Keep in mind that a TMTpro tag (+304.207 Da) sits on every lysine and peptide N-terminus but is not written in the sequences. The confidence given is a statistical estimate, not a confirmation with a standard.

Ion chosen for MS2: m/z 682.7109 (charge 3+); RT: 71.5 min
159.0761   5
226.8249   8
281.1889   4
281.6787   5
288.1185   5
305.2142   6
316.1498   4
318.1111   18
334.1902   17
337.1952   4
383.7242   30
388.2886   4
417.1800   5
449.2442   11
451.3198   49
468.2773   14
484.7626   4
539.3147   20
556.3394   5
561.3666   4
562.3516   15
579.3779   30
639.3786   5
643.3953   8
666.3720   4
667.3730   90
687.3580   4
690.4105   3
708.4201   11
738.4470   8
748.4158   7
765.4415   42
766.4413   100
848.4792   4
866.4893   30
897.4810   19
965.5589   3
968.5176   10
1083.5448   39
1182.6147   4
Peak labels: 451.3198 is y_1; 579.3779 is y_2; 468.2773 is b_1; 539.3147 is b_2; 667.3730 is b_3; 766.4413 is b_4; 897.4810 is b_5; 968.5176 is b_6; 1083.5448 is b_7; 1182.6147 is b_8; 561.3666 is y_2-H2O; 562.3516 is y_2-NH3; 281.6787 is y_2-NH3 2+; 639.3786 is a_3; 738.4470 is a_4; 318.1111 is internal-MAD; 417.1800 is internal-VMAD; 305.2142 is cleaved tag
Ranked matches:
1. YAQVMADVIGDQK | secure
Molecular formula: C78[13C]14H150N18[15N]4O27S | Precursor mass error: -0.2 ppm | Intensity explained: 67% | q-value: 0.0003 | Protein: Citrate synthase (AZI86_18745, A0A150WDG4) | Position in protein: 289-301 | Precursor neutral mass: 2045.111 Da

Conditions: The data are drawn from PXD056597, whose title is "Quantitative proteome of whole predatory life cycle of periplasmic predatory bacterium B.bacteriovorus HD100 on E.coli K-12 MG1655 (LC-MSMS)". Organism: Bdellovibrio bacteriovorus HD100. The sample: strain: HD100 and K-12 MG1655; material: cell pellet; genotype: wild type; medium: Ca/HEPES buffer. Enzyme: trypsin. Data acquired on Orbitrap Fusion Lumos.